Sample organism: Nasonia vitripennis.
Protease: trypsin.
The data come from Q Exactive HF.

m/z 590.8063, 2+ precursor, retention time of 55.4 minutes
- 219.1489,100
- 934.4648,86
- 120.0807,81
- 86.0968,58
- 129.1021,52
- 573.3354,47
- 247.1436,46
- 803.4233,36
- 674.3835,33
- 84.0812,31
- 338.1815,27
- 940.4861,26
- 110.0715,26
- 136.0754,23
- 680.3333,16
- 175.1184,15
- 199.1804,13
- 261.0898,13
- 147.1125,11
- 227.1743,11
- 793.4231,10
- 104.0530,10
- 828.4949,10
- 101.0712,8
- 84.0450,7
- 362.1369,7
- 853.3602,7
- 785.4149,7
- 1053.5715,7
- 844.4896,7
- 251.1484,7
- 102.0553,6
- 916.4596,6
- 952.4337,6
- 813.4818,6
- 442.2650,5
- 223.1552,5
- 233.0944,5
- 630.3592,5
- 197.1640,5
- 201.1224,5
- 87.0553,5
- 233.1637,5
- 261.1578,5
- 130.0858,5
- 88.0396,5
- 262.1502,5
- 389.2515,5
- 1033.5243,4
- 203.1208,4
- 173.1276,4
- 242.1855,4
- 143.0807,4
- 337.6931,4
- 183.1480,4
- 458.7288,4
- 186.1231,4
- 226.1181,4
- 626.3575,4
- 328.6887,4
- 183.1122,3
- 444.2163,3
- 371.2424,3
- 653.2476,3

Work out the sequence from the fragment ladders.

Since the precursor at m/z 590.8063 has charge 2+, its neutral mass is 1179.598 Da.

We read the y series from the C-terminus, starting from water plus a proton (19.018):
y1 175.1184: +156.1006 = R
y2 262.1502: +87.0318 = S
y? 573.3354: +311.1852 = an unresolved gap
y? 674.3835: +101.0481 = T
y? 803.4233: +129.0398 = E
y? 934.4648: +131.0415 = M
y? 1033.5243: +99.0595 = V
Spacing between the final y ion and MH+: 147.08 = F

Reading, N- to C-terminus: FVMET[gap 311.1852]SR (unresolved stretches are given as masses).

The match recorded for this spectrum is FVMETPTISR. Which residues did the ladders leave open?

311.1852 Da is PTI, whose residues add up to 311.185.
Calculated mass 1179.596 Da; observed 1179.598 Da.

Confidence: 99%
Matched peaks: a2 = 219.1489; y8 = 934.4648; imm. F = 120.0807; imm. L/I = 86.0968; y5 = 573.3354; b2 = 247.1436; y7 = 803.4233; y6 = 674.3835; y1 = 175.1184; ME internal = 261.0898; imm. M = 104.0530; imm. E-H2O = 84.0450; MET internal = 362.1369; y7-H2O = 785.4149; imm. E = 102.0553; y8-H2O = 916.4596; ME-CO internal = 233.0944; IS internal = 201.1224; y2 = 262.1502; y9 = 1033.5243; IS-CO internal = 173.1276; y6^2 = 337.6931; y8-H2O^2 = 458.7288; y6-H2O^2 = 328.6887; IS-H2O internal = 183.1122
Probably co-isolated: KLFIGGLDYR (2+), giving b2 = 242.1855; y2 = 338.1815; b3 = 389.2515; y6 = 680.3333; y7 = 793.4231; b8 = 844.4896; y8 = 940.4861; y9 = 1053.5715